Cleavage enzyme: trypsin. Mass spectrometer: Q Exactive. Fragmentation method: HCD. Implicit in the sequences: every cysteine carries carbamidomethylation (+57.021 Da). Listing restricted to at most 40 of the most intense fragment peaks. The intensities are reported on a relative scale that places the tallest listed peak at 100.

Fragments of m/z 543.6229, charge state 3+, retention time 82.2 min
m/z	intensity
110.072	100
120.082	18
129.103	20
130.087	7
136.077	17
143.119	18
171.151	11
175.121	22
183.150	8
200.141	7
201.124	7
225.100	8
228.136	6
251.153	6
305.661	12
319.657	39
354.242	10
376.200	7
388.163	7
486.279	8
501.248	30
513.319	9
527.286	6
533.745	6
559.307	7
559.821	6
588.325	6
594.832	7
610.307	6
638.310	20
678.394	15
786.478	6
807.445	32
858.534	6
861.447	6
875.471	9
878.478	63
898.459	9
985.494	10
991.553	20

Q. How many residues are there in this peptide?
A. Length: 13 residues.

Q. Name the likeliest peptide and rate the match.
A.
- HSYLHLAENYLIR (confidence 0.99)

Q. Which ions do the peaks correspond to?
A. y1 (175.121), y5 (678.394), y6 (807.445), y7 (878.478), y8 (991.553), b2 (225.100), b3 (388.163), b4 (501.248), b5 (638.310), b5++ (319.657), b6++ (376.200), y7-NH3 (861.447), int LH (251.153), immonium H (110.072), immonium Y (136.077)

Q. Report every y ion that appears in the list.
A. y1, y5, y6, y7 and y8.